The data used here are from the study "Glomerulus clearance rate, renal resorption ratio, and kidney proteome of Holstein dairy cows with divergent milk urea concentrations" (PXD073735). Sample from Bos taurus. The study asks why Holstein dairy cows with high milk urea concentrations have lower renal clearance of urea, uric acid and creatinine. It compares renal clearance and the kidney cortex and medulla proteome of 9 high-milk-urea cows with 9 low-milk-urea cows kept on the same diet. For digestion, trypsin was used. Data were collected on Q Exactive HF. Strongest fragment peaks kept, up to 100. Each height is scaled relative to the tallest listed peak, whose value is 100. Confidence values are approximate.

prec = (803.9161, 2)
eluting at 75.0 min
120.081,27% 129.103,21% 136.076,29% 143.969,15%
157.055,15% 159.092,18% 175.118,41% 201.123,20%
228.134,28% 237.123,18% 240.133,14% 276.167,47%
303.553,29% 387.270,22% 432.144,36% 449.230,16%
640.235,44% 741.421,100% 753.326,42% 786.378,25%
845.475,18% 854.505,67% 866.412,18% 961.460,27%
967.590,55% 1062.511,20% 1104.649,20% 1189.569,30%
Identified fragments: y(1) (175.118); y(3) (387.270); y(7) (741.421); y(8) (854.505); y(9) (967.590); y(10) (1104.649); b(3) (432.144); b(5) (640.235); b(6) (753.326); b(7) (866.412); int. PAA (240.133)
Match: [Acetyl]-MEEAHLLPAADVLR
Estimated probability: 0.99
Calculated mass: 1605.8185 Da; Intensity explained: 53%; Bonds covered: 7 of 13; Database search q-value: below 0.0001; Protein match: Calcium-transporting ATPase (ATP2A3, A0A3Q1MTP9)